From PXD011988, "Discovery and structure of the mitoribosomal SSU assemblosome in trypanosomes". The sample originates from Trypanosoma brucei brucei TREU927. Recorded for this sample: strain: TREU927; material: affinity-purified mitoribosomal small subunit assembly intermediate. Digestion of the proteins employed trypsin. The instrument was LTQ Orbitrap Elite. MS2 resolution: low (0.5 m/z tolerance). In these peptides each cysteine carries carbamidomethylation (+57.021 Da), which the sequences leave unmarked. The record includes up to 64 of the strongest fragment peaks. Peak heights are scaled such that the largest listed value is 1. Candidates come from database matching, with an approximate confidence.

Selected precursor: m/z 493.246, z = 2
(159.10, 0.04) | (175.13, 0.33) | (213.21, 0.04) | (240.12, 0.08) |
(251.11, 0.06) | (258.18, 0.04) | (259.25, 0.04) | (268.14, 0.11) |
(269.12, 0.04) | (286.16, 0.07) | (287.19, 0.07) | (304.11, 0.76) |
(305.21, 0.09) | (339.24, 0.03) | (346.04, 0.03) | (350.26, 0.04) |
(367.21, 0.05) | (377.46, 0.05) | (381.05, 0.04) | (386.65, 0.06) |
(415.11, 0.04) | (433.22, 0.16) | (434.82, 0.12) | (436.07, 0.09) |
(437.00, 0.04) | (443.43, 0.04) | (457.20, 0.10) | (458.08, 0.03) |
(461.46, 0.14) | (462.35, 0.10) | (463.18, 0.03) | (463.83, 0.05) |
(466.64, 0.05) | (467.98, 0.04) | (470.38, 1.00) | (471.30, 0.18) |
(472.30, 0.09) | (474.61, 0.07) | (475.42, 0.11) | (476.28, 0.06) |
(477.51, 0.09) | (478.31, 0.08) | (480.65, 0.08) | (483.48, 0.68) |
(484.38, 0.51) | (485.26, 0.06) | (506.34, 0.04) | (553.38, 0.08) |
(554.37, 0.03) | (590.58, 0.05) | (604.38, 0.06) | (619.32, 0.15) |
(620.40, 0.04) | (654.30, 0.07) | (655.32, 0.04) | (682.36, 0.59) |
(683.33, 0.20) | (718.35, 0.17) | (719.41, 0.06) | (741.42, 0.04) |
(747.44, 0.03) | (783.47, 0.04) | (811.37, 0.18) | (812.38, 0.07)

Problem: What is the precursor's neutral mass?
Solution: In daltons, 984.477, from (m/z − 1.00728) × 2.

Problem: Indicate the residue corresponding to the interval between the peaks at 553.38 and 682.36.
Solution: The gap comes to 128.98. The residue that fits is glutamate (E), residue mass 129.04.

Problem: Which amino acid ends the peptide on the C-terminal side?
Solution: Arginine, R.

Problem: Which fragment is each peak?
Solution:
- 175.13: y1
- 304.11: y2
- 433.22: y3
- 619.32: y4
- 718.35: y5
- 268.14: b2
- 367.21: b3
- 553.38: b4
- 682.36: b5
- 811.37: b6
- 286.16: y2-18
- 251.11: b2-17
- 350.26: b3-17
- 240.12: a2
- 339.24: a3
- 654.30: a5
- 159.10: Imm-W
- 554.37: b4 13C
- 620.40: y4 13C
- 683.33: b5 13C
- 719.41: y5 13C
- 812.38: b6 13C

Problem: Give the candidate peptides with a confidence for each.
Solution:
1. [Gln->pyro-Glu]-QRVWEER (confidence 0.99)

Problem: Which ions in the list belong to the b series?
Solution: b2, b3, b4, b5 and b6.

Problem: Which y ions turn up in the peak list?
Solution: y1, y2, y3, y4 and y5.

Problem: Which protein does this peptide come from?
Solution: Uncharacterized protein (Tb10.389.1710, Q389D7), residues 252 to 258.

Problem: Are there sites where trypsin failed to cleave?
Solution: 1 missed: after R2.